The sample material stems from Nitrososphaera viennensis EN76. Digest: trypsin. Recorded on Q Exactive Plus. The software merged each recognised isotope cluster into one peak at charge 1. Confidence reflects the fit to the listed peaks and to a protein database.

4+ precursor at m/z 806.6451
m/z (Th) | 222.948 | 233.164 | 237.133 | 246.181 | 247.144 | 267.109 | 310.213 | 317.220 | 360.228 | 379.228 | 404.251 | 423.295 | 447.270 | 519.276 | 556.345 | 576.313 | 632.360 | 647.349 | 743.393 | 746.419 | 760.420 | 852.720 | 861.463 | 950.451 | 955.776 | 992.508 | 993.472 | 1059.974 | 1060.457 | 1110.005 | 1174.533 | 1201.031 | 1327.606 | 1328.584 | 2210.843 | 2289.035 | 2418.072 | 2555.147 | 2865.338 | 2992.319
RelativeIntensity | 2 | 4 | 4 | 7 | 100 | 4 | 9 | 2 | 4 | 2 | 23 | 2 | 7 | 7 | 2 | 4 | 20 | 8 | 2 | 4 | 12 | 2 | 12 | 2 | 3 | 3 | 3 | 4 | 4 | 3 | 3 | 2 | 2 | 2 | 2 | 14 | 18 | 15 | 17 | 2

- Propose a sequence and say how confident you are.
  VFIPLVHEAVYC[+57.0215]MERDNASMTQIDSAVK [secure]

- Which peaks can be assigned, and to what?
  internal-VH = 237.13, y2 = 246.18, b2 = 247.14, internal-HE = 267.11, internal-PLV = 310.21, y3 = 317.22, b3 = 360.23, y4 = 404.25, internal-IPLV = 423.30, internal-PLVH = 447.27, y5 = 519.28, internal-PLVHE = 576.31, y6 = 632.36, internal-PLVHEA = 647.35, y7-NH3 = 743.39, y7 = 760.42, y8 = 861.46, y9 = 992.51, b26(3+) = 993.47, y18(2+) = 1059.97, y21-NH3(2+) = 1201.03, y23(2+) = 1327.61, y20 = 2289.04, y21 = 2418.07, y22 = 2555.15